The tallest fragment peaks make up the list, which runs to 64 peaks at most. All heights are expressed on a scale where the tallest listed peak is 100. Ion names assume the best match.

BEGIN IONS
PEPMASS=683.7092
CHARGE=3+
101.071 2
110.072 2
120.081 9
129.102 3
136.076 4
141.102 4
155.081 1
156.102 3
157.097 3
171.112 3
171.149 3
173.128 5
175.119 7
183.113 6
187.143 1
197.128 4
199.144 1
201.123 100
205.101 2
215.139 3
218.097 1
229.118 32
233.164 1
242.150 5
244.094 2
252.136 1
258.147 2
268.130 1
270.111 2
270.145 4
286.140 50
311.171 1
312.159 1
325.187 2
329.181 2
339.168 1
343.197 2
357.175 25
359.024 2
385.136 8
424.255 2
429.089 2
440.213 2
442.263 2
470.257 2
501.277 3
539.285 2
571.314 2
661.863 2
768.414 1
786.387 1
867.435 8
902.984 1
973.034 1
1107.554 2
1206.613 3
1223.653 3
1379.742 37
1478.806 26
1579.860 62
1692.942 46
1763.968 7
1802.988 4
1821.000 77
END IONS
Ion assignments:
m/z 175.119: y1 +R
m/z 312.159: y5^2+
m/z 867.435: y7 +PF
m/z 1223.653: y10 +VTR
m/z 661.863: y11^2+ +V
m/z 1379.742: y12 +G
m/z 1478.806: y13 +V
m/z 1579.860: y14 +T
m/z 1692.942: y15 +L
m/z 1763.968: y16 +A
m/z 1821.000: y17 +G
m/z 229.118: b2 +DL
m/z 286.140: b3 +G
m/z 357.175: b4 +A
m/z 470.257: b5 +L
m/z 571.314: b6 +T
m/z 1107.554: y9-17
m/z 1802.988: y17-18
m/z 268.130: b3-18
m/z 339.168: b4-18
m/z 201.123: a2
m/z 258.147: a3
m/z 329.181: a4
m/z 442.263: a5
m/z 129.102: internal VG-28
m/z 157.097: internal VG
m/z 171.112: internal LG
m/z 171.149: internal VV-28
m/z 187.143: internal LT-28
m/z 197.128: internal LT-18
m/z 199.144: internal VV
m/z 215.139: internal LT
m/z 242.150: internal LGA
m/z 343.197: internal GALT
m/z 120.081: imm. F
Candidate: DLGALTVGVVTRPFTFE(+14.02)GR
Match confidence: 80%
Measured neutral mass: 2048.106 Da

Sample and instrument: The material is from Bacillus subtilis subsp. subtilis str. 168. Sample details: strain: 168. The peptides come from proteins digested with trypsin. The instrument used was Q Exactive.